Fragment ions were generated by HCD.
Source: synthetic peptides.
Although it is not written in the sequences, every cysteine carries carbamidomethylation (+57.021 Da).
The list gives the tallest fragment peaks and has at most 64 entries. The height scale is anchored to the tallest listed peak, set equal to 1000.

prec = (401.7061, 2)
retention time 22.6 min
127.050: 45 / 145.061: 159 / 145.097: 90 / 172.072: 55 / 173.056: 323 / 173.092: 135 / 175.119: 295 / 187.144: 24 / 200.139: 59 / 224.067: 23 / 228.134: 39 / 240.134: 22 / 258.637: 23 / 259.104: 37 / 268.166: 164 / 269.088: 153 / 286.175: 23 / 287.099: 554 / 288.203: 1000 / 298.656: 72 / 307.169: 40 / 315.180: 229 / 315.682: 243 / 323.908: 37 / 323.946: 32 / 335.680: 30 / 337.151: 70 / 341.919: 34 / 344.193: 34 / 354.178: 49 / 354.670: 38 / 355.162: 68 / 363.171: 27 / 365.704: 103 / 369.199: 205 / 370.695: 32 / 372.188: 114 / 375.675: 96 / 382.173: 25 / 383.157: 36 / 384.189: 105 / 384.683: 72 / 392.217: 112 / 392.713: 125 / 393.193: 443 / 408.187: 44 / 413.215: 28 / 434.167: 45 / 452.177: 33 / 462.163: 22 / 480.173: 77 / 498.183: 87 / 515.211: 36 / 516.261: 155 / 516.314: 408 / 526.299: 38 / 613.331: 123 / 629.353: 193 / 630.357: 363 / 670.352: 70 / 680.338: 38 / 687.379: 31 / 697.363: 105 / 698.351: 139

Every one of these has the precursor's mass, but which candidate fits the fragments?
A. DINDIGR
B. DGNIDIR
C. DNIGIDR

B (DGNIDIR). b and y ions that find a matching peak: 3 for A, 10 for B and 3 for C.

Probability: 95%
Ions assigned: 145.061 = a2 | 172.072 = int. GN | 173.056 = b2 | 175.119 = y1 | 200.139 = int. NI-CO | 228.134 = int. NI | 259.104 = a3 | 269.088 = b3-H2O | 287.099 = b3 | 288.203 = y2 | 307.169 = y5-NH3++ | 315.682 = y5++ | 335.680 = y6-NH3++ | 344.193 = y6++ | 382.173 = b4-H2O | 383.157 = b4-NH3 | 393.193 = precursor-NH3++ | 498.183 = b5-NH3 | 515.211 = b5 | 516.314 = y4 | 613.331 = y5-NH3 | 630.357 = y5 | 670.352 = y6-NH3 | 687.379 = y6